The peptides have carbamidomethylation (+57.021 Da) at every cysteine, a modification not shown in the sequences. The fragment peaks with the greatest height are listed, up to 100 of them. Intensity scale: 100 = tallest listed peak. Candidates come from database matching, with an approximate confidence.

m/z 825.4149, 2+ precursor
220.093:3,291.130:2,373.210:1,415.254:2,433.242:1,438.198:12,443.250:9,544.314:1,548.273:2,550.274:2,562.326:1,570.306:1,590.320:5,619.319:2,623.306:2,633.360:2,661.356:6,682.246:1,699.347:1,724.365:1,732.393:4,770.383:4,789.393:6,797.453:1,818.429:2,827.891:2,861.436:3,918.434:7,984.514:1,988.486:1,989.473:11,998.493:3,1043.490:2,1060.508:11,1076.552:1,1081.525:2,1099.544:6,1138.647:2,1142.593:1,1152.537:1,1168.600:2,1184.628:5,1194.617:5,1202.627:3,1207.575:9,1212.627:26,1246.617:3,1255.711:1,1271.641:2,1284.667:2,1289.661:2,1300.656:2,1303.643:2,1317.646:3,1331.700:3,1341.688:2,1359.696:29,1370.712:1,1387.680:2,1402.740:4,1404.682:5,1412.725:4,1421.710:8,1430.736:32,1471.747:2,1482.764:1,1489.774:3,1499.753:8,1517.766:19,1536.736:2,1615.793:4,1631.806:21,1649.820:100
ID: LDK(hib)FAAEHTIFASN - fairly high, 90%
Modified residues: hydroxyisobutyrylation on K3
Theoretical neutral mass: 1648.8097 Da
Precursor mass error: +3.4 ppm
Intensity explained: 81%
Cleavages seen: 13 of 13
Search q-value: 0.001
Species: Mus musculus
Termini: one end was not made by the enzyme
Residues whose order the peaks leave open: none
What each peak is:
- 1649.82: precursor
- 1430.74: b12
- 1359.70: b11
- 1212.63: b10
- 1517.77: b13
- 438.20: y4
- 1060.51: y10
- 989.47: y9
- 443.25: b3
- 1207.58: y11
- 1499.75: b13-18
- 1421.71: y12
- 918.43: y8
- 1099.54: b9
- 789.39: y7
- 661.36: b5
- 1194.62: b10-18
- 590.32: b4
- 1404.68: y12-17
- 1184.63: a10
- 1412.73: b12-18
- 1402.74: a12
- 732.39: b6
- 1489.77: a13
- 861.44: b7
- 998.49: b8
- 220.09: y2
- 1331.70: a11
- 291.13: y3
- 1081.53: b9-18
- 1536.74: y13
- 550.27: b9^2+
- 548.27: internal DK(hib)FA
- 1043.49: y10-17
- 1341.69: b11-18
- 415.25: a3
- 633.36: a5
- 562.33: a4
- 433.24: internal K(hib)FA

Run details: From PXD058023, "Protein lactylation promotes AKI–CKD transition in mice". The biological material was derived from Mus musculus. The sample: material: kidney. Protease: trypsin. Data were collected on timsTOF Pro. Peaks come from MaxQuant's processed lists, in which most multiply charged fragments are given as 1+.